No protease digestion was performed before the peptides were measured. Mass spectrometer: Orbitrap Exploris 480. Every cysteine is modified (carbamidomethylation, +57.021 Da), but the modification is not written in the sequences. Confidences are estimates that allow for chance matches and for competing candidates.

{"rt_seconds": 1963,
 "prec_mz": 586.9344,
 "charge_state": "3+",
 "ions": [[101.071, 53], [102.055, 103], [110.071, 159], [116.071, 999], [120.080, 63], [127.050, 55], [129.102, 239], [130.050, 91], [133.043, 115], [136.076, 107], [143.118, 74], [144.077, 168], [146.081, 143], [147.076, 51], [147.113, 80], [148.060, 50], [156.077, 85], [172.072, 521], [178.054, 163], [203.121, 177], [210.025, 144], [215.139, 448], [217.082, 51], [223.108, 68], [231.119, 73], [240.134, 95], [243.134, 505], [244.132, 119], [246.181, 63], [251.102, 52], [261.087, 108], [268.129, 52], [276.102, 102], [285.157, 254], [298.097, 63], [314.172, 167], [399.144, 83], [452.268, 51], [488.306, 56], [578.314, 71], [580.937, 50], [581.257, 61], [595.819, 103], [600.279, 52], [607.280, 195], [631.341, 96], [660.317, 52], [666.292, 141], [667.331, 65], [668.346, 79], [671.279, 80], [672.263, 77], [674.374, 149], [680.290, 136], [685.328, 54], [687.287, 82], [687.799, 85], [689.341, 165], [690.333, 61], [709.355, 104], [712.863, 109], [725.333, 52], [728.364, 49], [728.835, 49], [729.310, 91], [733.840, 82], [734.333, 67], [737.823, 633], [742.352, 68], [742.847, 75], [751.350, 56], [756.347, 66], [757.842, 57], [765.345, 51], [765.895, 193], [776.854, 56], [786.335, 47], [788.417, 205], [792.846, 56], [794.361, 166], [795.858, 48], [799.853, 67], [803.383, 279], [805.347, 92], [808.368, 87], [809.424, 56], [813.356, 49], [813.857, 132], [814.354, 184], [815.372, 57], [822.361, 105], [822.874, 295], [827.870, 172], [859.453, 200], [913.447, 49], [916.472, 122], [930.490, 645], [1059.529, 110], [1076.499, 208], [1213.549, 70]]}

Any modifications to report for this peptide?
None.

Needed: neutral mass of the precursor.
The value is 1757.781 Da, the product of (m/z − 1.00728) and 3.

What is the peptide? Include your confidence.
* NGITCHCINGRLSCP: 99%

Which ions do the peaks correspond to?
110.071 is H immonium, 116.071 is y1+, 133.043 is C(cam) immonium, 144.077 is a2+, 172.072 is b2+, 268.129 is b3-NH3+, 276.102 is y2+, 285.157 is b3+, 399.144 is internal TCH, 581.257 is precursor-NH3+++, 607.280 is y10++, 689.341 is y6+, 729.310 is y12-NH3++, 733.840 is b13-NH3++, 737.823 is y12++, 742.352 is b13++, 742.847 is b13++ M+1, 794.361 is y13++, 803.383 is y7+, 813.356 is b14-H2O++, 813.857 is b14-NH3++, 814.354 is y14-NH3++, 822.361 is b14++, 822.874 is y14++, 916.472 is y8+, 1076.499 is y9+, 1213.549 is y10+

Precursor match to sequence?
Compared with the calculated m/z (586.9326), the error amounts to +3.1 ppm.

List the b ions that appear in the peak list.
b2, b3, b13 and b14.

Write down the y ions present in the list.
y1, y2, y6, y7, y8, y9, y10, y12, y13 and y14.